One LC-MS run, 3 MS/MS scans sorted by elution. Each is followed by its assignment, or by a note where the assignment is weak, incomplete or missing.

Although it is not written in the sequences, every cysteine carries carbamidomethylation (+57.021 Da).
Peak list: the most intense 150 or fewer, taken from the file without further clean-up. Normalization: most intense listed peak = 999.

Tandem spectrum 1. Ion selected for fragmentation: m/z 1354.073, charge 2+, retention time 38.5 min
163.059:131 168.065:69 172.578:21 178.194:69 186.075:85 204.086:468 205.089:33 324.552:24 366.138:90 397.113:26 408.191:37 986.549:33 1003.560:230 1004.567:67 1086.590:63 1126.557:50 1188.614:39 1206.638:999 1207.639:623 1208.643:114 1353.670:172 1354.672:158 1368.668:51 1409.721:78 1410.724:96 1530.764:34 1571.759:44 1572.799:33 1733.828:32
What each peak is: no assignments
Leading candidate: unidentified

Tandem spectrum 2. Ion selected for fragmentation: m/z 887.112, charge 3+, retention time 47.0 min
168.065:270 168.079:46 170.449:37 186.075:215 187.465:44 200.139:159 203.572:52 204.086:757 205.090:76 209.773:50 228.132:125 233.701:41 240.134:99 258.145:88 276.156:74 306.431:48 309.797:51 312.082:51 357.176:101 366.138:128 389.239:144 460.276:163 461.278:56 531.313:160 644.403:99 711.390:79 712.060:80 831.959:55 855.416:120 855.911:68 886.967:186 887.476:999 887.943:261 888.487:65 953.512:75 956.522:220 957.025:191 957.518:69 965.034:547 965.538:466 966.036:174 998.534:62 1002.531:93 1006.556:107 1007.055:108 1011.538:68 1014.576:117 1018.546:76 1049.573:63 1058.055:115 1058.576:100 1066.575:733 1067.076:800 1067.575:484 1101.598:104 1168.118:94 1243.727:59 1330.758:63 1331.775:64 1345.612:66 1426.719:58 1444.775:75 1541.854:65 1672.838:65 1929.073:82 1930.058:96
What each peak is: ox HexNAc-2H2O at 168.065, ox HexNAc-H2O at 186.075, a2 at 200.139, ox HexNAc at 204.086, ox HexNAc 13C at 205.090, b2 at 228.132, y2-H2O at 258.145, y2 at 276.156, b3 at 357.176, ox HexHexNAc at 366.138, y3 at 389.239, y4 at 460.276, y4 13C at 461.278, y5 at 531.313, y6 at 644.403, Y1+++ at 711.390, Y0++ at 965.034, Y0++ 13C at 965.538, Y0++ 13C2 at 966.036, y9 at 1014.576, Y1++ at 1066.575, Y1++ 13C at 1067.076, Y1++ 13C2 at 1067.575, Y2++ at 1168.118, y11 at 1243.727, y12 at 1330.758, Y0 at 1929.073
Leading candidate: NLEKN[+730.2644]STKQEILAALEK
Match confidence: high
Next best: none
PTMs: an N-glycan of composition HexNAc2Hex2 on N5
Species: Homo sapiens

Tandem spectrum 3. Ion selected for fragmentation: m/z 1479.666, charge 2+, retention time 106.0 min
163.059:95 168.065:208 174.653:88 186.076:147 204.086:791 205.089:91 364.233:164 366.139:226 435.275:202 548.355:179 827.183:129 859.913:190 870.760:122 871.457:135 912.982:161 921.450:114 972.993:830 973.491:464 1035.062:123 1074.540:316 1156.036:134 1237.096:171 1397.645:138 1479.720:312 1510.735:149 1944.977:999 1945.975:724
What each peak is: ox HexNAc-2H2O at 168.065, ox HexNAc-H2O at 186.076, ox HexNAc at 204.086, ox HexNAc 13C at 205.089, b3 at 364.233, ox HexHexNAc at 366.139, b4 at 435.275, b5 at 548.355, Y0++ at 871.457, Y1++ at 972.993, Y1++ 13C at 973.491, Y2++ at 1074.540, Y1 at 1944.977, Y1 13C at 1945.975
Leading candidate: LLHALGGDDFLGMLN[+1216.4229]R
Match confidence: high
Next best: none
PTMs: an N-glycan of composition HexNAc2Hex5 on N15
Species: Homo sapiens

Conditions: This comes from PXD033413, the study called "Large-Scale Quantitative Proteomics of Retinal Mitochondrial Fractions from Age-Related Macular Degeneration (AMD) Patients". Derived from Homo sapiens. Recorded for this sample: material: retinal pigment epithelium, organelle-enriched fraction; clinical group: early AMD (Minnesota Grading System stage 2). Protease for the digest: trypsin. Instrument: Orbitrap Fusion Lumos.